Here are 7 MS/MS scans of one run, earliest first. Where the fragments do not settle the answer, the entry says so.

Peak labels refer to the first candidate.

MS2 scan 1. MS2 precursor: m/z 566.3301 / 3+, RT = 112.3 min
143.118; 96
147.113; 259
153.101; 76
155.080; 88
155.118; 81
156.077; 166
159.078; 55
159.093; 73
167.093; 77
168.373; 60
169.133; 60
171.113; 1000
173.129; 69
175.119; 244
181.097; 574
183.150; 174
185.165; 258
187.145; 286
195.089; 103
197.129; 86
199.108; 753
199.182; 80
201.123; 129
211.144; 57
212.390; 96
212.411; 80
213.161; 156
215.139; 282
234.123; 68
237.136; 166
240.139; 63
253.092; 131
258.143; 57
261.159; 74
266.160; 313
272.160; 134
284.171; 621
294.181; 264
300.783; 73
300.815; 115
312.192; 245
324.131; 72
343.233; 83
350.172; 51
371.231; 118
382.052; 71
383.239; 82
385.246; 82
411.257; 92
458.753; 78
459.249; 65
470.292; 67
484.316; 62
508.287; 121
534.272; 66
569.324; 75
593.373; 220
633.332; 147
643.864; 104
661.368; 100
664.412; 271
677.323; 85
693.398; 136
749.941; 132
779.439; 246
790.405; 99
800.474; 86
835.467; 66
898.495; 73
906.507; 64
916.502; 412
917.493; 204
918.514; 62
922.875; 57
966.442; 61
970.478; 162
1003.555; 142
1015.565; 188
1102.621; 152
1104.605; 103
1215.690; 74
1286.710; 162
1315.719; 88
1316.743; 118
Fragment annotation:
  147.11 y1 +K
  284.17 y2 +H
  383.24 y3 +V
  593.37 y5 +PI
  664.41 y6 +A
  779.44 y7 +D
  916.50 y8 +H
  458.75 y8^2
  1015.57 y9 +V
  508.29 y9^2
  1286.71 y12 +TGL
  643.86 y12^2
  693.40 y13^2 +V
  749.94 y14^2 +I
  800.47 y15^2 +T
  199.11 b2 +PT
  312.19 b3 +I
  411.26 b4 +V
  569.32 b6 +TG
  1104.61 b11
  266.16 y2-18
  898.50 y8-18
  181.10 b2-18
  294.18 b3-18
  171.11 a2
  159.08 int TG
  173.13 int VT-28
  183.15 int PI-28
  185.17 int IV-28
  187.15 int TI-28
  197.13 int TI-18
  201.12 int VT
  211.14 int PI
  213.16 int IV
  215.14 int TI
  237.14 int VH
  253.09 int HD
  258.14 int VTG
  272.16 int TGL
  324.13 int HDA
  371.23 int IVTG
Suggested sequence: PTIVTGLVHDAPIVHK (secure)
Modifications: none
Mass error: +0.8 ppm
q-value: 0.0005
Order taken from the database: T5-G6, P12-I13

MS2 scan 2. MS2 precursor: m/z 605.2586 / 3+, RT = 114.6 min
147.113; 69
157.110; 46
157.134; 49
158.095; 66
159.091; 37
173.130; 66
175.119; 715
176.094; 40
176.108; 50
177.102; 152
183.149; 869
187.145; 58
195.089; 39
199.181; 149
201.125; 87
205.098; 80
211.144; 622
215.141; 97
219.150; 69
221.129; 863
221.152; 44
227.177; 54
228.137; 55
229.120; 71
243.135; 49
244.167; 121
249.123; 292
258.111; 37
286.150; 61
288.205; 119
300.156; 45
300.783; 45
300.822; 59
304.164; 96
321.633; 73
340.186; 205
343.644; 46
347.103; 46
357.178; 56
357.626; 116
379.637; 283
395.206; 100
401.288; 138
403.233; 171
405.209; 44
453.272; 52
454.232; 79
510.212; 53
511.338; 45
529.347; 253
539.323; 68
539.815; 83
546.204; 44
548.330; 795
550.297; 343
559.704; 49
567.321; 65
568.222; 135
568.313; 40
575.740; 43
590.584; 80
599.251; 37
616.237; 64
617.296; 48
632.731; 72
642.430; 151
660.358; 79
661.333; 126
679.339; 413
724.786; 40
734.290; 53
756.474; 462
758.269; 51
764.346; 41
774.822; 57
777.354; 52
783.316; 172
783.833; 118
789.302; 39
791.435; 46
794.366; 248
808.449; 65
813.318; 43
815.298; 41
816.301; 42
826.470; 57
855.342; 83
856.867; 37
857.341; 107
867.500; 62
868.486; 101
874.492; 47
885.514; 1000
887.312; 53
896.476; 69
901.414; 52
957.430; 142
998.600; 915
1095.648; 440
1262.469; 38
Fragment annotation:
  175.12 y1 +R
  304.16 y2 +E
  403.23 y3 +V
  550.30 y4 +F
  679.34 y5 +E
  794.37 y6 +D
  957.43 y7 +Y
  783.32 y12^2
  856.87 y13^2 +F
  249.12 b2 +TF
  758.27 b6
  857.34 b7 +V
  157.11 y1-18
  158.10 y1-17
  286.15 y2-18
  661.33 y5-18
  777.35 y6-17
  724.79 y11-18^2
  774.82 y12-17^2
  221.13 a2
  599.25 precursor-18^3
Suggested sequence: TFVQEDVYDEFVER and a calcium ion in place of two protons (+37.947 Da), position not fixed by the fragments (probable)

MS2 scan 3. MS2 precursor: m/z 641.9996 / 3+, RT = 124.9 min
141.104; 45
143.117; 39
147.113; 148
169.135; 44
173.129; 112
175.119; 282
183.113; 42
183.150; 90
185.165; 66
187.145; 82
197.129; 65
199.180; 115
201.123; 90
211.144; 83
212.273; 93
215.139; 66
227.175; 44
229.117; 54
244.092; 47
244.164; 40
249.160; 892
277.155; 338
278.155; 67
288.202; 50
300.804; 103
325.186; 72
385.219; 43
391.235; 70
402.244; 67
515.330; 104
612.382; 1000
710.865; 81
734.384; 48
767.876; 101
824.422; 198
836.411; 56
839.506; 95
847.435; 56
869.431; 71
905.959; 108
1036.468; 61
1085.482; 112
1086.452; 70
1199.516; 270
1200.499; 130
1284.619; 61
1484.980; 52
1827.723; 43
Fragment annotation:
  175.12 y1 +R
  288.20 y2 +L
  402.24 y3 +N
  515.33 y4 +L
  612.38 y5 +P
  839.51 y7 +NI
  767.88 y13^2
  824.42 y14^2 +I
  905.96 y15^2 +Y
  277.16 b2 +LY
  1085.48 b9
  1199.52 b10 +N
  385.22 y3-17
  249.16 a2
  173.13 int TV-28
  183.11 int TV-18
  183.15 int IP-28
  201.12 int TV
  211.14 int IP
  325.19 int NIP
Suggested sequence: LYIDETVNDNIPLNLR, carrying a sodium ion in place of a proton (+21.982 Da) at an undetermined site (probable)

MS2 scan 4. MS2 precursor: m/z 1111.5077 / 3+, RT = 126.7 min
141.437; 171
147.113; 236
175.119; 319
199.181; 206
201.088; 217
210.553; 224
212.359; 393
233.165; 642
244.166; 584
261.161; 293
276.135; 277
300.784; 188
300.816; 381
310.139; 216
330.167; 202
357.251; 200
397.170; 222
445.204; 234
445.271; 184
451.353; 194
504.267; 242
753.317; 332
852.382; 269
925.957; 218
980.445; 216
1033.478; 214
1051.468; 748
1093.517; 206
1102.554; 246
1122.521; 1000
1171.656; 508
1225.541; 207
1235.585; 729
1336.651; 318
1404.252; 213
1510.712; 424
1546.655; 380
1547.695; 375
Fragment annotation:
  753.32 y7
  852.38 y8 +V
  980.45 y9 +Q
  1051.47 y10 +A
  1122.52 y11 +A
  1235.59 y12 +I
  1336.65 y13 +T
  1510.71 y15 +SS
  1102.55 y21^2
  1546.66 b14
  201.09 y2-18
  1033.48 y10-18
  1093.52 y21-18^2
  233.17 int FL-28
  261.16 int FL
  276.14 int FQ
Suggested sequence: SSKEEADM(ox)AYSAFLFQSSTIAAQVHDGPQEA selected as M+1 (probable)
Modifications: oxidation on M8
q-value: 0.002
Order taken from the database: S1-Y10, S11-L14, F15-Q16, H25-A31

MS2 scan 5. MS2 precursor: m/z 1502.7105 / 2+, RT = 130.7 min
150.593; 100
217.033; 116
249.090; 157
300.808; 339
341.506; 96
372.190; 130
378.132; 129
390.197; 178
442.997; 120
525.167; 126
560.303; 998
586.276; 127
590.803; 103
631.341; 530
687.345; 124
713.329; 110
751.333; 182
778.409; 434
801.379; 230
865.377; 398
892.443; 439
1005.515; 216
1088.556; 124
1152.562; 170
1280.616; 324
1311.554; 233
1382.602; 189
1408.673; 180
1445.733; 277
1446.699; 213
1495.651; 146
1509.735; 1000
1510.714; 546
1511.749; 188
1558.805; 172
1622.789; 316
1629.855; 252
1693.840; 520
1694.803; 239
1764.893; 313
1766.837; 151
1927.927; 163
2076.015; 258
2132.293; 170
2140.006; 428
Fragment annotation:
  390.20 y3 +QDK
  560.30 y5 +GL
  631.34 y6 +A
  778.41 y7 +F
  892.44 y8 +N
  1152.56 y10 +M(ox)L
  1280.62 y11 +Q
  1408.67 y12 +Q
  1509.74 y13 +T
  1622.79 y14 +I
  1693.84 y15 +A
  1764.89 y16 +A
  1927.93 y17 +Y
  2140.01 y19 +PD
  751.33 b6
  865.38 b7 +N
  1311.55 b11
  1382.60 b12 +A
  1495.65 b13 +I
  372.19 y3-18
  1445.73 y13-64
  1629.86 y15-64
  525.17 int TM(diox)EM
Suggested sequence: LLTM(diox)EMNPDYAAITQQM(ox)LNFAGLQDK (uncertain) / LLTMEM(diox)NPDYAAITQQM(ox)LNFAGLQDK (outside chance)

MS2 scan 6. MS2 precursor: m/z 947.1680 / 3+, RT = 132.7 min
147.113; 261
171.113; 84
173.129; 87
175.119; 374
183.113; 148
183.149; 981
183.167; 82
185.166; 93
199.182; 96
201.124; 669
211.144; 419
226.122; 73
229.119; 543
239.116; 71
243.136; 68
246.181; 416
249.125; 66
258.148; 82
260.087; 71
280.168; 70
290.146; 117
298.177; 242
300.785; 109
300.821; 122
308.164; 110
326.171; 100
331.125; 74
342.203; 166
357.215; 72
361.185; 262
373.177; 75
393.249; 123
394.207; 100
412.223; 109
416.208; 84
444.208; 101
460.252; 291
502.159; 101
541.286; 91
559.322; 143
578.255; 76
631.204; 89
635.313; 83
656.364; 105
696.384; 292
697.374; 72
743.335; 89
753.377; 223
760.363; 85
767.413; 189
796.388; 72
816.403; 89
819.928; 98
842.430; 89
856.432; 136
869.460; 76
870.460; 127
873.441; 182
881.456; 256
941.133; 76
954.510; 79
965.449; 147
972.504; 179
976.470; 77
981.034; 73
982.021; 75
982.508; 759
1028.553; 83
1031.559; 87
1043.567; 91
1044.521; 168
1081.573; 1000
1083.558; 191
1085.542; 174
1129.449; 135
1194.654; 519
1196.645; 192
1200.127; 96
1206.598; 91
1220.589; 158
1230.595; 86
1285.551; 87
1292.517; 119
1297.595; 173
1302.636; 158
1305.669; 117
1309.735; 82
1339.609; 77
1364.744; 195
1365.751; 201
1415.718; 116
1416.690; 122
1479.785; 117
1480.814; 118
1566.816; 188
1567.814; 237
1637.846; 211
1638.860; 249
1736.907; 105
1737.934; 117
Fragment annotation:
  175.12 y1 +R
  290.15 y2 +D
  361.19 y3 +A
  460.25 y4 +V
  559.32 y5 +V
  280.17 y5^2
  696.38 y6 +H
  767.41 y7 +A
  881.46 y8 +N
  982.51 y9 +T
  1081.57 y10 +V
  541.29 y10^2
  1194.65 y11 +I
  1364.74 y13 +GL
  1479.79 y14 +D
  1566.82 y15 +S
  1637.85 y16 +A
  1736.91 y17 +V
  1200.13 y24^2
  870.46 y26^3 +PI
  229.12 b2 +EV
  326.17 b3 +P
  308.16 b3-18
  1083.56 b11-18
  201.12 a2
  298.18 a3
  171.11 int VA
  183.15 int PI-28
  211.14 int PI
  260.09 int SDG
  331.13 int ASDG
  1365.75 y13 iso1
  1567.81 y15 iso1
  1638.86 y16 iso1
Suggested sequence: EVPISNGSGFIVASDGLIVTNAHVVADR selected as M+2 (secure)
Modifications: none
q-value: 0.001
Order taken from the database: E1-V2, S5-I11, G16-L17

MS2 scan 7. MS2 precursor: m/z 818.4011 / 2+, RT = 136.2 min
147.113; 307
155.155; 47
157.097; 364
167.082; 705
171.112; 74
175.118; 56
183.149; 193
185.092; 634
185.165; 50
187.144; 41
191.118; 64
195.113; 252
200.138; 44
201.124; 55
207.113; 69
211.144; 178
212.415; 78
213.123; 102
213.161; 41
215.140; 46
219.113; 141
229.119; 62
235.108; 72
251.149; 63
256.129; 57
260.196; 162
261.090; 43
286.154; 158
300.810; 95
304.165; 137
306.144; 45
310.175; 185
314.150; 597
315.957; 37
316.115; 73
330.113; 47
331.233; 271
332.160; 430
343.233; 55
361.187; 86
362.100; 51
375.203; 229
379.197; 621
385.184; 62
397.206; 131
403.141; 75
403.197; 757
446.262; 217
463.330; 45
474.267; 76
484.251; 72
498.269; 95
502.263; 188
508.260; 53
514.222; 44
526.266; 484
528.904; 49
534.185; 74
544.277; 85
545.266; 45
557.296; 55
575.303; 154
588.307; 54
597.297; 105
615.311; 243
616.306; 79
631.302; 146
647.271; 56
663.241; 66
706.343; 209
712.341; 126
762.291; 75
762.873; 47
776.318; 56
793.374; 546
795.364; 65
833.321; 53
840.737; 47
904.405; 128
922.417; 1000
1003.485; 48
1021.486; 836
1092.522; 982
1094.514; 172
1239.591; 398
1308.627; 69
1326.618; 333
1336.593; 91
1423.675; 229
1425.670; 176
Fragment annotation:
  147.11 y1 +K
  260.20 y2 +L
  331.23 y3 +A
  446.26 y4 +D
  575.30 y5 +E
  706.34 y6 +M
  793.37 y7 +S
  922.42 y8 +E
  1021.49 y9 +V
  1092.52 y10 +A
  1239.59 y11 +F
  1326.62 y12 +S
  1423.68 y13 +P
  712.34 y13^2
  213.12 b2 +(fo)-IA
  310.18 b3 +P
  397.21 b4 +S
  544.28 b5 +F
  615.31 b6 +A
  557.30 y5-18
  904.41 y8-18
  195.11 b2-18
  379.20 b4-18
  526.27 b5-18
  597.30 b6-18
  157.10 int PS-28
  167.08 int PS-18
  171.11 int AV
  185.09 int PS
  191.12 int FA-28
  201.12 int VE-28
  207.11 int SF-28
  219.11 int FA
  229.12 int VE
  235.11 int SF
  256.13 int APS
  261.09 int ME
  306.14 int SFA
  314.15 int PSF-18
  316.12 int EDA
  332.16 int PSF
  403.20 int APSF
  502.26 int PSFAV
Suggested sequence: (fo)-IAPSFAVESMEDALK (probable)
Modifications: formylation on the N-terminus
Mass error: +0.9 ppm
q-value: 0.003
Order taken from the database: I1-A2

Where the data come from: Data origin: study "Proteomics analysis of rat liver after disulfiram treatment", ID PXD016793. Source species: Rattus norvegicus. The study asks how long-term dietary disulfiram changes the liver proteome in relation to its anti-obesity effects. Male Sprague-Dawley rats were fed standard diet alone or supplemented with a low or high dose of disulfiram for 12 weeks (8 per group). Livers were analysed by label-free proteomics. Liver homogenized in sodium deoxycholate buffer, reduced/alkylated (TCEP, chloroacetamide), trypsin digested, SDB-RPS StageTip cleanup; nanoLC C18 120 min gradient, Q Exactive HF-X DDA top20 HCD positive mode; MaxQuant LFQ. Conditions of this sample: strain: Sprague-Dawley; material: liver; treatment: disulfiram; dose: 100 mg/kg body weight; medium: standard diet; time: 12 weeks. The digesting enzyme was trypsin. Dissociation method: HCD.